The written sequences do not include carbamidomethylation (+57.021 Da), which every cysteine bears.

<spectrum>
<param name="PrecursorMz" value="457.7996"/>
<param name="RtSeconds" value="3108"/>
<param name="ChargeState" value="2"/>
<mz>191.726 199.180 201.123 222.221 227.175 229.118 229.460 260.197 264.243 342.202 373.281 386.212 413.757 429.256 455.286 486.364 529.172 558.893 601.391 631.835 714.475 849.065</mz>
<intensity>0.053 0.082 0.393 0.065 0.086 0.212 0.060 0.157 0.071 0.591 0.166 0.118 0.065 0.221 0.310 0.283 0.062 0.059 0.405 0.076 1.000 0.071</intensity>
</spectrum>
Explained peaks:
260.197,y2 +LK
373.281,y3 +L
486.364,y4 +I
601.391,y5 +D
714.475,y6 +I
201.123,b2 +SL
199.180,int LI-28
227.175,int LI
229.118,int ID
342.202,int LID
455.286,int LIDI
Sequence: SLIDILLK, high, 99%
Modified residues: none; Chemical formula: C43H79N9O12; Precursor error: -0.2 ppm; Intensity explained: 80%; Backbone bonds with an ion: 5 of 7; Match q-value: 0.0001; Taxon: Chaetomium thermophilum; Observed mass: 913.585 Da; Stretches of unproven order: S1-L2, L7-K8

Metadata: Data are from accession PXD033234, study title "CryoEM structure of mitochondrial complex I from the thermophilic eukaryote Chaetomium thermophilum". Biological source: Thermochaetoides thermophila. Sample details: material: purified mitochondrial complex I. Proteolytic enzyme: trypsin. MS/MS on Orbitrap Fusion Lumos, fragmentation by HCD.